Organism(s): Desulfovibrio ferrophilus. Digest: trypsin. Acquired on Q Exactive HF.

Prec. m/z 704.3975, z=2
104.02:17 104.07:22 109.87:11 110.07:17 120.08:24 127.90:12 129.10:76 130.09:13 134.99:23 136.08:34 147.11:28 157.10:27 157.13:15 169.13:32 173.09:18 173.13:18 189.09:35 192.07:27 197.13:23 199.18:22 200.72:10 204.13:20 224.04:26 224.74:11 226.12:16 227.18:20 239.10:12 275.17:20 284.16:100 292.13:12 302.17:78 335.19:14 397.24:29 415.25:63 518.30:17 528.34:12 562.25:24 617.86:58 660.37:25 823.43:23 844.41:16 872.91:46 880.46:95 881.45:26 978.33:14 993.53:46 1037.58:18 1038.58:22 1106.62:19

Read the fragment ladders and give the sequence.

Precursor m/z 704.3975, charge 2+, neutral mass 1406.780 Da.

y ions in order from the C-terminus, measured from water plus a proton (19.018):
y1 147.11: +128.09 = K
y2 204.13: +57.02 = G
y3 275.17: +71.04 = A
y5 518.30: +243.13 = perhaps D + K, or R + S (order unknown)
y7 660.37: +142.07 = a gap consistent with A + A
y8 823.43: +163.06 = Y
y9 880.46: +57.03 = G
y10 993.53: +113.07 = L/I
y11 1106.62: +113.09 = L/I
What is left from the last y ion to MH+: 301.17 = a gap, left open

The b-ion series, read from the N-terminus, with a start of 1.007 (one proton):
b2 189.09: +188.08 = perhaps S + T (order unknown)
b3 302.17: +113.08 = L/I
b4 415.25: +113.08 = L/I
b5 528.34: +113.09 = L/I

That gives [188.08]LLLGY[142.07][243.13]AGK; these steps do not settle the rest. Leu and Ile weigh the same, so both are written L.

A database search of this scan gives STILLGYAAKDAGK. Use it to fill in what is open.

The gap of 188.08 is ST, calculated 188.080.
The gap of 142.07 is AA, calculated 142.074.
The gap of 243.13 is KD, calculated 243.122.
The peptide's calculated mass is 1406.777 Da.

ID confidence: 0.99
Annotation:
y1-H2O	129.10
y1-NH3	130.09
Y immonium	136.08
y1	147.11
b2	189.09
int(IL-CO)	199.18
y2	204.13
int(IL)	227.18
y3	275.17
b3-H2O	284.16
int(GYA)	292.13
b3	302.17
b4-H2O	397.24
b4	415.25
y5	518.30
b5	528.34
y7	660.37
y8	823.43
y9	880.46
y10	993.53
y11	1106.62